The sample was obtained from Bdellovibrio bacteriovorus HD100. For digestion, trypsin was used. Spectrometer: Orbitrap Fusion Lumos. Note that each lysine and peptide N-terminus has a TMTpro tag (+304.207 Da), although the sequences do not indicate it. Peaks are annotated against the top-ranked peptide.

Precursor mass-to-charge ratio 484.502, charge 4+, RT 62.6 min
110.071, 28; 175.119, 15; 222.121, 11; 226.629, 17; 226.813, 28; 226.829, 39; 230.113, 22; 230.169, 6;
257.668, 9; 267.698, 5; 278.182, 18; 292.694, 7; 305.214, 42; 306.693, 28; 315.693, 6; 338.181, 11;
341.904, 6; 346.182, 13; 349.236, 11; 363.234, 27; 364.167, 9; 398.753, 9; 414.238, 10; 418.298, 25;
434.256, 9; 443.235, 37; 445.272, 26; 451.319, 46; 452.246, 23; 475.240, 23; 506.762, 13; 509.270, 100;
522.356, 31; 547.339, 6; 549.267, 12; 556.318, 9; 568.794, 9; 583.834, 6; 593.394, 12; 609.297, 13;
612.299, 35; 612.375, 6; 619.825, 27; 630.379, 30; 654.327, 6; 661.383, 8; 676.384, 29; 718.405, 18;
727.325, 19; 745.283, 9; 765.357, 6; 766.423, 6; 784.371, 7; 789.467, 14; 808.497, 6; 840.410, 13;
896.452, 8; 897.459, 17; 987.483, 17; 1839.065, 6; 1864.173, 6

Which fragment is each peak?
509.270 b2, 305.214 whole tag, 612.299 y4, 110.071 Imm-H, 445.272 b2-CH4SO, 452.246 b1, 475.240 y3, 727.325 y5, 987.483 y7, 175.119 y1, 840.410 y6, 549.267 y8-H2O²⁺, 338.181 y2, 364.167 y5²⁺

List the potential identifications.
M[Oxidation]GPITQFIDHHYR
P(correct): 99%
Other possibilities: -

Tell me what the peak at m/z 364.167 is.
Peak at m/z 364.167, assigned y5²⁺: the last 5 residues (DHHYR), charge 2+.

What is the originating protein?
Dys protein (dys, Q6MKN9), residues 1 to 13.

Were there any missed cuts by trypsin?
It has none.